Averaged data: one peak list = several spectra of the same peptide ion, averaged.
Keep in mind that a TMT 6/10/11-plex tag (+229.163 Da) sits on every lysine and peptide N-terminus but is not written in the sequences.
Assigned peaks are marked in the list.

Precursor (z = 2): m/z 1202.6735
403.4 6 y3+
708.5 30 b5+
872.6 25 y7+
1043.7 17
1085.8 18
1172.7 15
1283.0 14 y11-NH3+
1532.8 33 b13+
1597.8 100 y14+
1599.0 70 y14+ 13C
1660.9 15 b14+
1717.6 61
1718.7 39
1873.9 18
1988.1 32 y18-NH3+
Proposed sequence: GLPPNVGLQQEAVQLVEDIR [fairly high]
Molecular formula: C103[13C]4H179N28[15N]O33

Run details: Derived from Zea mays. Fragmentation: CID. Fragment tolerance: 0.5 m/z.